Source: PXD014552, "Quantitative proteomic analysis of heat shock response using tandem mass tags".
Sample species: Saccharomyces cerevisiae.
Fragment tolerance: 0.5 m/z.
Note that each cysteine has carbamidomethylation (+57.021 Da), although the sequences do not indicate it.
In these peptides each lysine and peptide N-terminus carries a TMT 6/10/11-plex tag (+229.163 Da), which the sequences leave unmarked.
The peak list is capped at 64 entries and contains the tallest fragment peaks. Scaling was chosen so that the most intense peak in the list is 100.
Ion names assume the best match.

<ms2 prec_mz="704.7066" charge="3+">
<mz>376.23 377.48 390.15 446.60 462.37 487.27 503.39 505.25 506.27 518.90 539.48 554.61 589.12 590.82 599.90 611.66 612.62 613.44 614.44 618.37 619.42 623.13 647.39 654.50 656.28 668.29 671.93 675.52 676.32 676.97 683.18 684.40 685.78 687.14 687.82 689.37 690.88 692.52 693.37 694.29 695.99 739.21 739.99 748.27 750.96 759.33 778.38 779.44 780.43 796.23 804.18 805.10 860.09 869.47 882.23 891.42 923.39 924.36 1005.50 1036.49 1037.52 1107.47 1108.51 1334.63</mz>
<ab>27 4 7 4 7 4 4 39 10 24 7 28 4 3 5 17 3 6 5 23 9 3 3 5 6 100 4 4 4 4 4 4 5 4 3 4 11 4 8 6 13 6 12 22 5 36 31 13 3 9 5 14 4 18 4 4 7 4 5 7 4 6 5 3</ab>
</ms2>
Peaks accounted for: 376.23: y1 +K, 505.25: y2 +E, 618.37: y3 +I, 778.38: y4 +C, 891.42: y5 +L, 1005.50: y6 +N, 923.39: b7, 462.37: b7^2, 1036.49: b8 +L, 518.90: b8^2, 1107.47: b9 +A, 554.61: b9^2, 611.66: b10^2 +N, 1334.63: b11 +L, 668.29: b11^2, 748.27: b12^2 +C, 487.27: y2-H2O, 506.27: y2 iso1, 619.42: y3 iso1, 779.44: y4 iso1, 924.36: b7 iso1, 1037.52: b8 iso1, 1108.51: b9 iso1
What it could be:
1. SSFGEDALANLCIEK (99%)
PTMs: only the fixed ones; Formula: C86[13C]8H152N20[15N]2O30S; Monoisotopic mass: 2111.0975 Da; Mass error: +0.2 ppm; Explained intensity: 60%; Cleavages seen: 8 of 14; From protein: Coatomer subunit beta (SEC26, P41810); Species: Saccharomyces cerevisiae; Observed mass: 2111.098 Da; Order not shown by the fragments: S1-A7